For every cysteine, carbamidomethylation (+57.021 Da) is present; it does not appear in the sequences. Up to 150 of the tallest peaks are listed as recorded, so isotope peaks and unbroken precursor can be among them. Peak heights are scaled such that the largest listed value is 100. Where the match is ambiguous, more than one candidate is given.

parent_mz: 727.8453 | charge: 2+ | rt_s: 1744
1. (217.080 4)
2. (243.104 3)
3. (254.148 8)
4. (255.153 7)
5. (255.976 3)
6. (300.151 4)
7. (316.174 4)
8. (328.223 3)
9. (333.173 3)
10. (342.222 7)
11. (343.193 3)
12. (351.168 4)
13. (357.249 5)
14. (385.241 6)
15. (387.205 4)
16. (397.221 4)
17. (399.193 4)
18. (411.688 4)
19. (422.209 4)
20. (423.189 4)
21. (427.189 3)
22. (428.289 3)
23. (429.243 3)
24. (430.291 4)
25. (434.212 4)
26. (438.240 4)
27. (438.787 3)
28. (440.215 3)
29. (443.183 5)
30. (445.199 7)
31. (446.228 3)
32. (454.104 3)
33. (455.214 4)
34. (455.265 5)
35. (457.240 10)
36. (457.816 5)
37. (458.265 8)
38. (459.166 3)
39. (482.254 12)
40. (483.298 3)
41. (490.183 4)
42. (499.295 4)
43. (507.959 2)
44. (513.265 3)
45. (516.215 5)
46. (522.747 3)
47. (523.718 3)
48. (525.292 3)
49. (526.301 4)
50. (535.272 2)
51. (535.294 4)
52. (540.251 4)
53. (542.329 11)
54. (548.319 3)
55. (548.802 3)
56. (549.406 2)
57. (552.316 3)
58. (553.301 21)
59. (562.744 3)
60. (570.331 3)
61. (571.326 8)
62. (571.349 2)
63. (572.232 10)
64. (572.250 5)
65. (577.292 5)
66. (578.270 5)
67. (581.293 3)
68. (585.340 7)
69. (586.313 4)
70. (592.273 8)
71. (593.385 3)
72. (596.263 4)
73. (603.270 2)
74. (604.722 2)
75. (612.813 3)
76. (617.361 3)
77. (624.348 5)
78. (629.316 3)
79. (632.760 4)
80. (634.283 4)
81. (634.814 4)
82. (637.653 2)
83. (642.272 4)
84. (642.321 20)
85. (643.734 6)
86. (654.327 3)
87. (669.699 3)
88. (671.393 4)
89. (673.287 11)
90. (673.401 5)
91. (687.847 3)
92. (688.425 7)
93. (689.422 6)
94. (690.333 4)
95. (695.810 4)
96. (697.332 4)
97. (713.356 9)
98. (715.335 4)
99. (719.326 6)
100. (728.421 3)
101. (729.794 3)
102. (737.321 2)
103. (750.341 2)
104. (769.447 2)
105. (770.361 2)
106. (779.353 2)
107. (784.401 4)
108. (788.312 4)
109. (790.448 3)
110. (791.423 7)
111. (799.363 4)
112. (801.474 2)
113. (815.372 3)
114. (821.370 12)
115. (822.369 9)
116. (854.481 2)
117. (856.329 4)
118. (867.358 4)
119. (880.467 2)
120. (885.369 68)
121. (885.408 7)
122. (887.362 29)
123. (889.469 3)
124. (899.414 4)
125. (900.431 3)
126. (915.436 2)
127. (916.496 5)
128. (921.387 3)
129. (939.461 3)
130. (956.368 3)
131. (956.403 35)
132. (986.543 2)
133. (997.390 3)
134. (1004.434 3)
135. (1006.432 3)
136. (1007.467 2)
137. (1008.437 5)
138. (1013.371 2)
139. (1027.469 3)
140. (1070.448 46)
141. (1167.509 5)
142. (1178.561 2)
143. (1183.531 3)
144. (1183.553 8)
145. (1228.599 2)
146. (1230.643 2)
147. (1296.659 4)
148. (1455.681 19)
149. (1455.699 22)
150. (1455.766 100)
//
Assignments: y4 (572.232), y5 (673.287), y6 (788.312), y7 (885.369), y7++ (443.183), y8 (956.403), y9 (1070.448), y10 (1183.531), y10++ (592.273), b4 (385.241), b5 (499.295), b6 (570.331), y7-CH4SO (821.370), y7-H2O (867.358), y12-H2O++ (690.333), b3-H2O (254.148), b6-H2O (552.316), b6-NH3 (553.301), a4 (357.249), a6 (542.329), precursor-NH3++ (719.326), internal-TLL (328.223), y7-CH4SO isotope (822.369)
Candidates, best first:
1. GTLLNAPDTYM(ox)DK | 0.99
Mods: oxidation on M11 | Molecular formula: C62H99N15O23S | Theoretical neutral mass: 1453.6759 Da | Bond coverage: 7 of 12 | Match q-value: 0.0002

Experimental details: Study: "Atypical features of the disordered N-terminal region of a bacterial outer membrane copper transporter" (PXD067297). Organism(s): Caulobacter vibrioides NA1000. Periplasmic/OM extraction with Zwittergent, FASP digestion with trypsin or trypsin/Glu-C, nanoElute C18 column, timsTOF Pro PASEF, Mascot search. Conditions of this sample: strain: NA1000; medium: PYE. Proteins were subjected to digestion with trypsin. The spectra were recorded on timsTOF Pro.